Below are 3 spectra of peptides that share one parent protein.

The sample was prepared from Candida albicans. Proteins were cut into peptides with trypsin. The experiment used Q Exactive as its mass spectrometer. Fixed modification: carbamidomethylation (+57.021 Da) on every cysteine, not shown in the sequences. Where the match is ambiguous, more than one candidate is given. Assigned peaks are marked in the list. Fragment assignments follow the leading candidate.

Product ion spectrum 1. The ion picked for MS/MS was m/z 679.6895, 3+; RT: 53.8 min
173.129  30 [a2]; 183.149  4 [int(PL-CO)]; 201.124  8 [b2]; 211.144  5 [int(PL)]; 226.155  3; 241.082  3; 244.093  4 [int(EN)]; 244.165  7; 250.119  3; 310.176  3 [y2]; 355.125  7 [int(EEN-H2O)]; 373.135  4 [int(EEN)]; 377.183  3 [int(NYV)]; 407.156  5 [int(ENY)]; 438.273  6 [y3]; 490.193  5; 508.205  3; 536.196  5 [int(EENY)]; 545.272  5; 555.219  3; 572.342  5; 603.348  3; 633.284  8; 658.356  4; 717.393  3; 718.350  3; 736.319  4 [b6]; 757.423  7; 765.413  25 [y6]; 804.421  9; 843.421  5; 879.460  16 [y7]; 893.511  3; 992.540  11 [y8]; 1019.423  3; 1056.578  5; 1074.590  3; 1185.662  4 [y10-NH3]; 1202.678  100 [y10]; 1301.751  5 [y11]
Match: SLEENYVPLINPTEKYK [0.99]

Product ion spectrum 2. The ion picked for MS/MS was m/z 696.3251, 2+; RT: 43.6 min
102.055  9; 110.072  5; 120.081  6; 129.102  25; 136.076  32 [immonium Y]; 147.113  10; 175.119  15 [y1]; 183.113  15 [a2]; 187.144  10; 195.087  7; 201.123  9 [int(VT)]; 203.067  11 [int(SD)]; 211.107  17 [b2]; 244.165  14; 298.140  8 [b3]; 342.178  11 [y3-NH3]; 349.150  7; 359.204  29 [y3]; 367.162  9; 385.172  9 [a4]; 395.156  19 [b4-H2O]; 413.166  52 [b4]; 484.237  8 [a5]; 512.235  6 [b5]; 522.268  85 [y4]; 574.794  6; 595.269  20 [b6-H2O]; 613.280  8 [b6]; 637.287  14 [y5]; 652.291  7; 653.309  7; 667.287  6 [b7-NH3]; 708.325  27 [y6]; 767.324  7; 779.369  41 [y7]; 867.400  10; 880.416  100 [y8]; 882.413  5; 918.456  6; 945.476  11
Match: [Gln->pyro-Glu]-QVSDVTAADYPSR [0.99]

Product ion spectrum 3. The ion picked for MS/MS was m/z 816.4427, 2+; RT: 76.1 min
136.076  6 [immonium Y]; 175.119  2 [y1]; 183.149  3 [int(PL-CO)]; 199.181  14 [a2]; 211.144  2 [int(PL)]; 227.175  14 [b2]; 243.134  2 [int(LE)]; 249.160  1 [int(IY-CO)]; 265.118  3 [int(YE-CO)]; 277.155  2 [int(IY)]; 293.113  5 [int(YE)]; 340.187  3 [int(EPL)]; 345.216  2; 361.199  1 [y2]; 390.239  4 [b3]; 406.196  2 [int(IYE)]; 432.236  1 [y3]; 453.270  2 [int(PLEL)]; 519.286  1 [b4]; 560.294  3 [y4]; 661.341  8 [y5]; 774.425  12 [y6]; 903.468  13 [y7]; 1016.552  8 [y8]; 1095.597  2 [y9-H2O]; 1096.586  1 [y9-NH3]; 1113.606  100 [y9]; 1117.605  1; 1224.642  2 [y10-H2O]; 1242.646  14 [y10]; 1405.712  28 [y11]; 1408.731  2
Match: IIYEPLELTQAWR [0.99]

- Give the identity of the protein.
  NADH dehydrogenase [ubiquinone] iron-sulfur protein 3, mitochondrial (ALI1, A0A1D8PJ73).

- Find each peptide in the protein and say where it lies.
  SLEENYVPLINPTEKYK (45-61), QVSDVTAADYPSR (118-130), IIYEPLELTQAWR (227-239).

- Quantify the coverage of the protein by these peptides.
  15% of the sequence (43 out of 279 residues).